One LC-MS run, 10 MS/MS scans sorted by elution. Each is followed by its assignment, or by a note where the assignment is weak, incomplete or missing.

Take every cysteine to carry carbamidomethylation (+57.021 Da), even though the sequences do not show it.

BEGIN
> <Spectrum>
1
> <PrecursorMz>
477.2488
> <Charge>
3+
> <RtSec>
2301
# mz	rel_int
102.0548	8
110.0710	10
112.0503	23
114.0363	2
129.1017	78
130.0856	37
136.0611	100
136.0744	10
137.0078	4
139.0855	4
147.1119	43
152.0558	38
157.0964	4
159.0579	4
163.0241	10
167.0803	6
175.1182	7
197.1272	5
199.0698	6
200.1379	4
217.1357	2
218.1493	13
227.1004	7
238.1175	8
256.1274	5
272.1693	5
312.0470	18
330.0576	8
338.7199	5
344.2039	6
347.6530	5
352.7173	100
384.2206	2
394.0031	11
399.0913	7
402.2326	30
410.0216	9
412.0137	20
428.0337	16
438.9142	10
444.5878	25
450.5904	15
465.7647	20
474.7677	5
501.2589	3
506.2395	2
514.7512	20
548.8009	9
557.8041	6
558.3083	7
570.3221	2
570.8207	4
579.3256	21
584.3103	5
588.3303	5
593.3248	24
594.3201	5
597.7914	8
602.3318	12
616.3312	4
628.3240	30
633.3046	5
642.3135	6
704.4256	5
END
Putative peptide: KRRPPS(ph)PEPSAK, probability 90%
Explained intensity: 54% | Cleavages seen: 4 of 11 | Protein's organism: Rattus norvegicus | Precursor neutral mass: 1428.725 Da
Annotation: 147.1119 [y(1)]; 218.1493 [y(2)]; 402.2326 [y(4)]; 628.3240 [y(6)]; 514.7512 [b(8)²⁺]; 642.3135 [b(11)²⁺]; 129.1017 [y(1)-H2O]; 130.0856 [y(1)-NH3]; 200.1379 [y(2)-H2O]; 384.2206 [y(4)-H2O]; 602.3318 [y(11)-H3PO4²⁺]; 704.4256 [b(6)-H3PO4]; 352.7173 [b(6)-H3PO4²⁺]; 465.7647 [b(8)-H3PO4²⁺]; 506.2395 [b(8)-NH3²⁺]; 557.8041 [b(10)-H3PO4²⁺]; 597.7914 [b(10)-H2O²⁺]; 593.3248 [b(11)-H3PO4²⁺]; 633.3046 [b(11)-H2O²⁺]; 444.5878 [prec-H3PO4³⁺]; 227.1004 [int PE]; 238.1175 [int PSA-H2O]; 256.1274 [int PSA]; 102.0548 [immonium E]; 558.3083 [b(10)-H3PO4²⁺ M+1]

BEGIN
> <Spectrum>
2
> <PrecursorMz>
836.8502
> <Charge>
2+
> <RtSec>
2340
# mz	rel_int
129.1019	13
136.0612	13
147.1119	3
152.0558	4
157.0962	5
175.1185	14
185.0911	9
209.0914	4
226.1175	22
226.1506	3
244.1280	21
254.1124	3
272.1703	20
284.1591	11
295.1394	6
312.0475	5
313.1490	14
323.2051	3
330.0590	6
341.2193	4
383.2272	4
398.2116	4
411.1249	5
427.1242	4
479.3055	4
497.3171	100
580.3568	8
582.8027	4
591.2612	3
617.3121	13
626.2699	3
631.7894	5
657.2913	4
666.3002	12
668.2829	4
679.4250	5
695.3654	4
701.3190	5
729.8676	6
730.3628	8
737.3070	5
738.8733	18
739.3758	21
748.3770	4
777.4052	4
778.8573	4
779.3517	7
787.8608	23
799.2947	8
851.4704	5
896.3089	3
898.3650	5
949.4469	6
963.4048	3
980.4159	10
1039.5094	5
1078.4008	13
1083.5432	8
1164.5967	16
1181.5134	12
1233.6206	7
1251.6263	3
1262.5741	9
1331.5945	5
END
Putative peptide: DKS(ph)PSEGDVT(ph)PPKR, probability 99%
Explained intensity: 54% | Cleavages seen: 6 of 13 | Precursor neutral mass: 1671.686 Da
Annotation: 175.1185 [y(1)]; 497.3171 [y(4)]; 777.4052 [y(6)]; 949.4469 [y(8)]; 1262.5741 [y(11)]; 631.7894 [y(11)²⁺]; 244.1280 [b(2)]; 411.1249 [b(3)]; 896.3089 [b(8)]; 479.3055 [y(4)-H2O]; 580.3568 [y(5)-H3PO4]; 679.4250 [y(6)-H3PO4]; 851.4704 [y(8)-H3PO4]; 1164.5967 [y(11)-H3PO4]; 582.8027 [y(11)-H3PO4²⁺]; 1331.5945 [y(12)-H3PO4]; 666.3002 [y(12)-H3PO4²⁺]; 226.1175 [b(2)-H2O]; 313.1490 [b(3)-H3PO4]; 626.2699 [b(6)-H3PO4]; 1078.4008 [b(10)-H3PO4]; 787.8608 [prec-H3PO4²⁺]; 157.0962 [int PS-CO]; 185.0911 [int PS]; 323.2051 [int PPK]

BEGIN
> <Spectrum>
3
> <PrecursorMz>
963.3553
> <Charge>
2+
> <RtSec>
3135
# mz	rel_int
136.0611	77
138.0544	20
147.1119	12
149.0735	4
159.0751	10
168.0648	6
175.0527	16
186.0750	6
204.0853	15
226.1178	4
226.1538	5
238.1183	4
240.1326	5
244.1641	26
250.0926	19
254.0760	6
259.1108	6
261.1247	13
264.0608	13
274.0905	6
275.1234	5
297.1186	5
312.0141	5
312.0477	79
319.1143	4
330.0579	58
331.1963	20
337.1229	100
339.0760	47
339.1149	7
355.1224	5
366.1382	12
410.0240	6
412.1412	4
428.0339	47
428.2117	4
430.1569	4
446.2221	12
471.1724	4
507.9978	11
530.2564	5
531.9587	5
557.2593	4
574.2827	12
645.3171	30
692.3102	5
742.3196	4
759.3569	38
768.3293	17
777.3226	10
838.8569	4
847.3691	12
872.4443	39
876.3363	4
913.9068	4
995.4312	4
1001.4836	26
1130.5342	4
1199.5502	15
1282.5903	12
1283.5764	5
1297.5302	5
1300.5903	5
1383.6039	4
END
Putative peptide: SASS(ph)DTS(ph)EELNAQDSPK, probability 50%; alternatively SAS(ph)SDTS(ph)EELNAQDSPK, probability 40%; alternatively S(ph)ASSDTS(ph)EELNAQDSPK, probability 5%
Protein's organism: Rattus norvegicus | Precursor neutral mass: 1924.696 Da
Annotation (best match): 147.1119 [y(1)]; 244.1641 [y(2)]; 331.1963 [y(3)]; 446.2221 [y(4)]; 574.2827 [y(5)]; 645.3171 [y(6)]; 759.3569 [y(7)]; 872.4443 [y(8)]; 1001.4836 [y(9)]; 1130.5342 [y(10)]; 1297.5302 [y(11)]; 159.0751 [b(2)]; 226.1538 [y(2)-H2O]; 428.2117 [y(4)-H2O]; 557.2593 [y(5)-NH3]; 1199.5502 [y(11)-H3PO4]; 1300.5903 [y(12)-H3PO4]; 430.1569 [b(5)-H3PO4]

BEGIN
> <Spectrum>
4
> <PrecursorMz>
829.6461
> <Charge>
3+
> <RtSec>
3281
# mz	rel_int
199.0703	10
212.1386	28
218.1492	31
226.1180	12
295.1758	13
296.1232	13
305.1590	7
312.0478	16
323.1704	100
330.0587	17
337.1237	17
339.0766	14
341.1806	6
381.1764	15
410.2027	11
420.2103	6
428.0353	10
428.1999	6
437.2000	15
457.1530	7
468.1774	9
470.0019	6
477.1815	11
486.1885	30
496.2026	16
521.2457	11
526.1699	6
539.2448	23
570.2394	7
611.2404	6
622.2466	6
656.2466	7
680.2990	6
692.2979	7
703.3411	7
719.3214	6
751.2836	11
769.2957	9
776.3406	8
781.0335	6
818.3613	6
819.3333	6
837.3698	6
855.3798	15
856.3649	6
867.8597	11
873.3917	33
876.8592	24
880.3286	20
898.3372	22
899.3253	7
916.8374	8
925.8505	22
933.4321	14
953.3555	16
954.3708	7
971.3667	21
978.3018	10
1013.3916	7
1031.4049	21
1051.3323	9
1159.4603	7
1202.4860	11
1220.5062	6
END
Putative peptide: ESPPQPPADDGS(ph)EEPGS(ph)ETSDAK, probability 80%; alternatively something else, probability 20%
Precursor neutral mass: 2485.916 Da
Annotation: 218.1492 [y(2)]; 420.2103 [y(4)]; 971.3667 [y(9)]; 486.1885 [y(9)²⁺]; 539.2448 [b(5)]; 719.3214 [y(7)-H3PO4]; 776.3406 [y(8)-H3PO4]; 873.3917 [y(9)-H3PO4]; 953.3555 [y(9)-H2O]; 437.2000 [y(9)-H3PO4²⁺]; 477.1815 [y(9)-H2O²⁺]; 925.8505 [y(18)-H3PO4²⁺]; 199.0703 [b(2)-H2O]; 296.1232 [b(3)-H2O]; 323.1704 [int PPQ]; 381.1764 [int PPAD]; 410.2027 [int SPPQ]; 496.2026 [int PPADD]

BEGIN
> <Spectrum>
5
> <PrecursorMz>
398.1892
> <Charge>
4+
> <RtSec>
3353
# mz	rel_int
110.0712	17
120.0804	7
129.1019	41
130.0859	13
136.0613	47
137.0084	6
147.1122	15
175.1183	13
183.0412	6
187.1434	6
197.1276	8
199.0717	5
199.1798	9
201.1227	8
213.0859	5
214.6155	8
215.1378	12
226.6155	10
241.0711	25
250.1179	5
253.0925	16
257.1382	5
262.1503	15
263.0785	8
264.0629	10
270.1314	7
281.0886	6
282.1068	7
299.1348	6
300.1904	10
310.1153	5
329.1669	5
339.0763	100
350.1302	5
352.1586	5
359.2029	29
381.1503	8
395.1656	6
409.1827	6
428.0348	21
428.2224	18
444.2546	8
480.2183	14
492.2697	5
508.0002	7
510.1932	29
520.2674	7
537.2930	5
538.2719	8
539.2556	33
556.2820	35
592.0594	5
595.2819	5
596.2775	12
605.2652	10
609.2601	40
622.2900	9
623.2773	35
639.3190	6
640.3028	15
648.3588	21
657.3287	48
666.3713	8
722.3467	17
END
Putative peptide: VDHGAEIITQS(ph)PSR, probability 99%
Explained intensity: 34% | Cleavages seen: 8 of 13 | Protein's organism: Rattus norvegicus | Precursor neutral mass: 1588.728 Da
Annotation: 175.1183 [y(1)]; 262.1503 [y(2)]; 359.2029 [y(3)]; 352.1586 [b(3)]; 409.1827 [b(4)]; 480.2183 [b(5)]; 609.2601 [b(6)]; 722.3467 [b(7)]; 428.2224 [y(4)-H3PO4]; 214.6155 [y(4)-H3PO4²⁺]; 556.2820 [y(5)-H3PO4]; 657.3287 [y(6)-H3PO4]; 329.1669 [y(6)-H3PO4²⁺]; 310.1153 [int DHG]; 381.1503 [int DHGA]; 395.1656 [int HGAE]; 510.1932 [int ITQS(ph)]; 110.0712 [immonium H]

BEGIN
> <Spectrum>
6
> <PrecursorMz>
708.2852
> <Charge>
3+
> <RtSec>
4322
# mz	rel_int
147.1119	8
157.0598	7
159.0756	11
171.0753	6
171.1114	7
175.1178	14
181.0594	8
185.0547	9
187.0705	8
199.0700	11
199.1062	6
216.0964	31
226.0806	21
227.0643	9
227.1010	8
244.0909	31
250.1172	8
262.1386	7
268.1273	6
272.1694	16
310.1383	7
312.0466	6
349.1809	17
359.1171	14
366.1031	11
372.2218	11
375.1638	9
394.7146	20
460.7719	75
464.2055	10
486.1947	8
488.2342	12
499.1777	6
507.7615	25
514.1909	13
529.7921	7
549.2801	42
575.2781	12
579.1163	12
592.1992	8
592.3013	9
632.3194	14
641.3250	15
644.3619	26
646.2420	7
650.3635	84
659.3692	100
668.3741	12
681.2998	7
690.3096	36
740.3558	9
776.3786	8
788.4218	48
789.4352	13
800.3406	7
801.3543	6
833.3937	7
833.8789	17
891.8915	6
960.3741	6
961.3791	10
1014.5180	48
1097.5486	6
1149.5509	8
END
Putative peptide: NEDAS(ph)FPST(ph)PEPVKDSSR, probability 98%
Explained intensity: 47% | Cleavages seen: 9 of 17 | Protein's organism: Rattus norvegicus | Precursor neutral mass: 2121.834 Da
Annotation: 175.1178 [y(1)]; 349.1809 [y(3)]; 464.2055 [y(4)]; 592.3013 [y(5)]; 788.4218 [y(7)]; 394.7146 [y(7)²⁺]; 1014.5180 [y(9)]; 507.7615 [y(9)²⁺]; 690.3096 [y(12)²⁺]; 244.0909 [b(2)]; 359.1171 [b(3)]; 575.2781 [y(5)-NH3]; 1097.5486 [y(10)-H3PO4]; 549.2801 [y(10)-H3PO4²⁺]; 641.3250 [y(12)-H3PO4²⁺]; 681.2998 [y(12)-H2O²⁺]; 833.8789 [y(15)-H3PO4²⁺]; 226.0806 [b(2)-H2O]; 227.0643 [b(2)-NH3]; 499.1777 [b(5)-H3PO4]; 646.2420 [b(6)-H3PO4]; 216.0964 [a(2)]; 159.0756 [int DA-CO]; 187.0705 [int DA]; 199.1062 [int PE-CO]; 227.1010 [int PE]; 366.1031 [int PST(ph)]; 592.1992 [int PST(ph)PE]

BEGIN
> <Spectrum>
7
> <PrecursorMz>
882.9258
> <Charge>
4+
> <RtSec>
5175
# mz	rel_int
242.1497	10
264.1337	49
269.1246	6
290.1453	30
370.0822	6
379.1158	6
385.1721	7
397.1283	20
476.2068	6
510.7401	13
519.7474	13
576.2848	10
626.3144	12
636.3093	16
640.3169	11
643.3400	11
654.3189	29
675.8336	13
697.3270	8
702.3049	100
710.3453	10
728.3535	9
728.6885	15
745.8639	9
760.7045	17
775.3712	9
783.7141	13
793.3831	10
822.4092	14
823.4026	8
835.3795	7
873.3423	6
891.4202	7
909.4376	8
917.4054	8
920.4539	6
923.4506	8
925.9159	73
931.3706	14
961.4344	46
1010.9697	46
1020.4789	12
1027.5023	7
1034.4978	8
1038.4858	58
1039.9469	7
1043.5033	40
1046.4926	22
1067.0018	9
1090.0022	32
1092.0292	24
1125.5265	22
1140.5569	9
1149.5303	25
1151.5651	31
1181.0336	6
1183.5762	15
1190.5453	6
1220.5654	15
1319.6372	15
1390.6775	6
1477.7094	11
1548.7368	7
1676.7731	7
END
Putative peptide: SQTHSLPASEIQASAVAPPRPQTQDNDPEADDR, probability 90%
Explained intensity: 62% | Cleavages seen: 15 of 32 | Protein's organism: Rattus norvegicus | Precursor neutral mass: 3527.674 Da
Annotation: 290.1453 [y(2)]; 476.2068 [y(4)]; 702.3049 [y(6)]; 931.3706 [y(8)]; 925.9159 [y(16)²⁺]; 961.4344 [y(17)²⁺]; 1010.9697 [y(18)²⁺]; 1046.4926 [y(19)²⁺]; 1090.0022 [y(20)²⁺]; 1125.5265 [y(21)²⁺]; 654.3189 [b(6)]; 822.4092 [b(8)]; 909.4376 [b(9)]; 1038.4858 [b(10)]; 519.7474 [b(10)²⁺]; 1151.5651 [b(11)]; 576.2848 [b(11)²⁺]; 640.3169 [b(12)²⁺]; 675.8336 [b(13)²⁺]; 917.4054 [y(16)-NH3²⁺]; 1181.0336 [y(22)-NH3²⁺]; 636.3093 [b(6)-H2O]; 891.4202 [b(9)-H2O]; 1020.4789 [b(10)-H2O]; 510.7401 [b(10)-H2O²⁺]; 710.3453 [b(14)-H2O²⁺]; 745.8639 [b(15)-H2O²⁺]; 242.1497 [int IQ]; 385.1721 [int PASE]; 626.3144 [int PASEIQ]

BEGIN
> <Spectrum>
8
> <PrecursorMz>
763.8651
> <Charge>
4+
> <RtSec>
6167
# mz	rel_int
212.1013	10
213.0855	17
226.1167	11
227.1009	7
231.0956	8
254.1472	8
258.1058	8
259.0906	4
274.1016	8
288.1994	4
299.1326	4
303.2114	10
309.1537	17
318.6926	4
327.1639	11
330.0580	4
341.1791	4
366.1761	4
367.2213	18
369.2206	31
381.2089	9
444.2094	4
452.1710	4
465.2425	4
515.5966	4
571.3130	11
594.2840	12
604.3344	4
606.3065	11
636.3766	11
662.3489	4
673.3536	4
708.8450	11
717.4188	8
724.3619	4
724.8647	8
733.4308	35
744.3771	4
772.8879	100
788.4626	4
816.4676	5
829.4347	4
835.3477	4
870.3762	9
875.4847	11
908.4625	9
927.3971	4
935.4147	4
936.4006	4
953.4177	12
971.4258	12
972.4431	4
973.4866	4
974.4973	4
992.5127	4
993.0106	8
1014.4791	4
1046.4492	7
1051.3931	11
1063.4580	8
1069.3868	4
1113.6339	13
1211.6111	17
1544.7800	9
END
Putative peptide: ATVS(ph)PSTDETPAGTLPGGSFSHSALSVDRK, probability 60%; alternatively ATVSPS(ph)TDETPAGTLPGGSFSHSALSVDRK, probability 10%; alternatively AT(ph)VSPSTDETPAGTLPGGSFSHSALSVDRK, probability 10%; alternatively ATVSPST(ph)DETPAGTLPGGSFSHSALSVDRK, probability 5%; alternatively something else, probability 15%
Precursor neutral mass: 3051.431 Da
Annotation (best match): 303.2114 [y(2)]; 604.3344 [y(5)]; 717.4188 [y(6)]; 788.4626 [y(7)]; 875.4847 [y(8)]; 724.3619 [y(14)²⁺]; 1544.7800 [y(15)]; 772.8879 [y(15)²⁺]; 515.5966 [y(15)³⁺]; 829.4347 [y(16)²⁺]; 908.4625 [y(18)²⁺]; 992.5127 [y(20)²⁺]; 1069.3868 [b(10)]; 254.1472 [b(3)-H2O]; 341.1791 [b(4)-H3PO4]; 870.3762 [b(9)-H3PO4]; 971.4258 [b(10)-H3PO4]; 1051.3931 [b(10)-H2O]; 212.1013 [int PGG]; 226.1167 [int PAG]; 299.1326 [int PGGS]; 327.1639 [int TPAG]; 993.0106 [y(20)²⁺ M+1]

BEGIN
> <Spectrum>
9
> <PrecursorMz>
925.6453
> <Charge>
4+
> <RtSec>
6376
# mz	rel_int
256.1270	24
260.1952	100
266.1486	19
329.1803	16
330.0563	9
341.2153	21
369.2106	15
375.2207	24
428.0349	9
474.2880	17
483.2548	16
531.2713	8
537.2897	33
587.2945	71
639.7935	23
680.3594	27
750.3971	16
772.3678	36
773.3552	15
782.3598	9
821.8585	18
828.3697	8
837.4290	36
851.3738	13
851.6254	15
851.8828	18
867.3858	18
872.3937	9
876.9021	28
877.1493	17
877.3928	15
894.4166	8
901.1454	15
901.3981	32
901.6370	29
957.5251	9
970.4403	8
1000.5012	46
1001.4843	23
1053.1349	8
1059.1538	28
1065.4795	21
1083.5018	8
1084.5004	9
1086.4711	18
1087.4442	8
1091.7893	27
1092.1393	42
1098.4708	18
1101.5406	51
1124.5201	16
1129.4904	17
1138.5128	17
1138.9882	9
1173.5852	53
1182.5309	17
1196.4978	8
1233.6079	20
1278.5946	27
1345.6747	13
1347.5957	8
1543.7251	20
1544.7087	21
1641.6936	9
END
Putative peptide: AEKPSALNS(ph)EEEAHEQS(ph)TEQDKTYSFEVDLK, probability 30%; alternatively AEKPS(ph)ALNSEEEAHEQS(ph)TEQDKTYSFEVDLK, probability 20%; alternatively AEKPSALNS(ph)EEEAHEQST(ph)EQDKTYSFEVDLK, probability 15%; alternatively AEKPS(ph)ALNSEEEAHEQST(ph)EQDKTYSFEVDLK, probability 10%; alternatively something else, probability 25%
Precursor neutral mass: 3698.552 Da
Annotation (best match): 260.1952 [y(2)]; 375.2207 [y(3)]; 474.2880 [y(4)]; 750.3971 [y(6)]; 837.4290 [y(7)]; 1000.5012 [y(8)]; 1101.5406 [y(9)]; 329.1803 [b(3)]; 1084.5004 [y(9)-NH3]; 1083.5018 [y(18)-H3PO4²⁺]; 680.3594 [b(7)-NH3]; 901.1454 [prec-H3PO4⁴⁺]; 256.1270 [int PSA]; 369.2106 [int PSAL]; 483.2548 [int PSALN]; 901.3981 [prec-H3PO4⁴⁺ M+1]

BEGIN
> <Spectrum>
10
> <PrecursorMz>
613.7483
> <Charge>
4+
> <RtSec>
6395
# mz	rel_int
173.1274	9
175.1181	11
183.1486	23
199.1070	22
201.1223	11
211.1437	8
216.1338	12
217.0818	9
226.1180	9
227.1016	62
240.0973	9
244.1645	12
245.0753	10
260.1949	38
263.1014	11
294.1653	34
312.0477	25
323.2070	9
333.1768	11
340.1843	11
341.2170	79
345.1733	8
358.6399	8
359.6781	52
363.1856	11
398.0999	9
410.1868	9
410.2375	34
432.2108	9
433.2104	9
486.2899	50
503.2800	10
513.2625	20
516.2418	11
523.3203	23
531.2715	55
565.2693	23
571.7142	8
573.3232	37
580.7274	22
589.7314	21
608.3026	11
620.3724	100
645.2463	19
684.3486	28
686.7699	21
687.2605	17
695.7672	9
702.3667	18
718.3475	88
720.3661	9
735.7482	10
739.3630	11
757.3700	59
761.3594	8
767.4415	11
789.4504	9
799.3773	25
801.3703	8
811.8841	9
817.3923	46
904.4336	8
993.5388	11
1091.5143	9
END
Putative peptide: RHS(ph)WHDEDDETFDESPELK, probability 90%; alternatively RHSWHDEDDET(ph)FDESPELK, probability 5%
Explained intensity: 26% | Cleavages seen: 6 of 18 | Protein's organism: Rattus norvegicus | Precursor neutral mass: 2450.964 Da
Annotation (best match): 260.1949 [y(2)]; 486.2899 [y(4)]; 573.3232 [y(5)]; 702.3667 [y(6)]; 817.3923 [y(7)]; 294.1653 [b(2)]; 684.3486 [y(6)-H2O]; 799.3773 [y(7)-H2O]; 363.1856 [b(3)-H3PO4]; 580.7274 [b(9)-H3PO4²⁺]; 645.2463 [b(10)-H3PO4²⁺]; 695.7672 [b(11)-H3PO4²⁺]; 735.7482 [b(11)-H2O²⁺]; 340.1843 [int PEL]

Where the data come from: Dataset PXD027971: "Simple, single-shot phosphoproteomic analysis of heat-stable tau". Species listed for the study: Macaca mulatta and Rattus norvegicus. Digested with trypsin. Instrument = Q Exactive.